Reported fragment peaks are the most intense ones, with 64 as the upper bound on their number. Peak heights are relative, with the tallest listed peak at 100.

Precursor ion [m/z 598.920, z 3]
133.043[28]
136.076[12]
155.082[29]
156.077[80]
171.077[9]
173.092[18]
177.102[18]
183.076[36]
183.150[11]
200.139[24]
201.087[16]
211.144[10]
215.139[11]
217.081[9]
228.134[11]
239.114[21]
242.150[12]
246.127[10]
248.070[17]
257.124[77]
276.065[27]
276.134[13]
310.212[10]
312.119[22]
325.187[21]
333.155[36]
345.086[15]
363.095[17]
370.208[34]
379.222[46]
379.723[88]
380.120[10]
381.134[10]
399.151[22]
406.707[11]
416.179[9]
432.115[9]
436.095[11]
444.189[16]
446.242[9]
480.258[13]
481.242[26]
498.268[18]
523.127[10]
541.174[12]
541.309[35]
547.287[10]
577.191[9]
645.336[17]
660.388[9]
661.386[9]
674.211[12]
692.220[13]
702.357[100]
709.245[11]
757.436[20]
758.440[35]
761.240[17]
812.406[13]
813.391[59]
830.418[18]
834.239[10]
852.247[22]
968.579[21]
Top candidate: EAESC[Carbamidomethyl]DC[Carbamidomethyl]LQGFQLTH (confidence 0.99)
Mods: carbamidomethylation on C5 and carbamidomethylation on C7; Monoisotopic mass: 1793.7349 Da; Intensity explained: 62%; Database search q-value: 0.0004
Annotation: 133.043 = imm C(cam), 156.077 = y1, 173.092 = a2, 183.076 = b2-H2O, 201.087 = b2, 215.139 = LT internal, 217.081 = ES internal, 239.114 = y2-H2O, 242.150 = LQ internal, 248.070 = SC[Carbamidomethyl] internal, 257.124 = y2, 276.065 = C[Carbamidomethyl]D internal, 276.134 = FQ internal, 312.119 = b3-H2O, 333.155 = QGF internal, 345.086 = SC[Carbamidomethyl]D-H2O internal, 363.095 = SC[Carbamidomethyl]D internal, 370.208 = y3, 399.151 = b4-H2O, 406.707 = y7-H2O++, 436.095 = C[Carbamidomethyl]DC[Carbamidomethyl] internal, 446.242 = LQGF internal, 480.258 = y4-H2O, 481.242 = y4-NH3, 498.268 = y4, 523.127 = SC[Carbamidomethyl]DC[Carbamidomethyl] internal, 577.191 = b5, 645.336 = y5, 674.211 = b6-H2O, 692.220 = b6, 702.357 = y6, 812.406 = y7-H2O, 813.391 = y7-NH3, 830.418 = y7, 834.239 = b7-H2O, 852.247 = b7

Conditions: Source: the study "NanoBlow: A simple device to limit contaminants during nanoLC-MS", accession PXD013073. Source species: Mus musculus. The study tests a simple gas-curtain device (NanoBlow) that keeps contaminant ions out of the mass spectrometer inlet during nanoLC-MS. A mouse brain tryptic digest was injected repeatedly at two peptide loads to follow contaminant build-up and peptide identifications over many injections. Conditions of this sample: material: brain tryptic digest; dose: 100 ng peptide injected. Proteins were proteolysed with trypsin. The fragmentation method was HCD, and the measurements were made on Q Exactive.